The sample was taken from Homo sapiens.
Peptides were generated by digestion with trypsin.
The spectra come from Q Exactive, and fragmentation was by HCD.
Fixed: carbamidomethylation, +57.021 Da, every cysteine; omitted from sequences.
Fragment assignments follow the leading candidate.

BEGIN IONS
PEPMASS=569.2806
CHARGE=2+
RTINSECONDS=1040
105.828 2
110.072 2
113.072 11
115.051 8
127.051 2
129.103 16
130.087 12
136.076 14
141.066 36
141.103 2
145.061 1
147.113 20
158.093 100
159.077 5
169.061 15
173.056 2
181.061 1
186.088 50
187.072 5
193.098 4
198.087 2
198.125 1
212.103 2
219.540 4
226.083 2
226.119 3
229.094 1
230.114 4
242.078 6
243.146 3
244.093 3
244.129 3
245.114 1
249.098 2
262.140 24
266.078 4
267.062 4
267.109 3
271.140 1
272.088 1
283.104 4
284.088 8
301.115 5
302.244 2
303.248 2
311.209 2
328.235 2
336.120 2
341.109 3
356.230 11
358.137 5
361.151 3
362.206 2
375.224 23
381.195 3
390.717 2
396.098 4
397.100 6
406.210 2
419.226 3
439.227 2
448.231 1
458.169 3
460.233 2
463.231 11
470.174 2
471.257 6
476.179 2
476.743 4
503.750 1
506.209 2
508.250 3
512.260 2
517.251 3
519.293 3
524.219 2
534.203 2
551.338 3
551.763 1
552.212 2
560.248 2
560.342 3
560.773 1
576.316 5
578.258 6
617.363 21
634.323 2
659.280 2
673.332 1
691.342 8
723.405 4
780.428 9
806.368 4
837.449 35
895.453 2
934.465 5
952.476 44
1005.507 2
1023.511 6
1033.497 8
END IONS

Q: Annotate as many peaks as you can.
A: y1 (147.113) | y2 (262.140) | y3 (375.224) | y4 (617.363) | y5 (780.428) | y5^2+ (390.717) | y6 (837.449) | y6^2+ (419.226) | y7 (952.476) | y7^2+ (476.743) | y8 (1023.511) | y8^2+ (512.260) | b2 (186.088) | b3 (301.115) | b4 (358.137) | y1-H2O (129.103) | y1-NH3 (130.087) | y2-H2O (244.129) | y2-NH3 (245.114) | y7-H2O (934.465) | y8-H2O (1005.507) | y8-NH3^2+ (503.750) | b2-NH3 (169.061) | b3-H2O (283.104) | b3-NH3 (284.088) | b4-NH3 (341.109) | a2 (158.093) | precursor-NH3^2+ (560.773) | int(DG-CO) (145.061) | int(AD-CO) (159.077) | int(DG) (173.056) | int(AD) (187.072) | int(ADG) (244.093) | int(K[GG]L-CO) (328.235) | int(DGY) (336.120) | int(K[GG]L) (356.230) | int(YK[GG]) (406.210) | int(GYK[GG]) (463.231) | int(K[GG]LD) (471.257) | int(YK[GG]L) (519.293) | int(GYK[GG]L) (576.316) | int(DGYK[GG]) (578.258) | int(YK[GG]LD) (634.323) | imm Y (136.076)

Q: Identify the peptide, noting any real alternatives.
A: NADGYK[GG]LDK, near certain

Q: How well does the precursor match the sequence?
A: The calculated m/z is 569.2804, so the error is +0.4 ppm.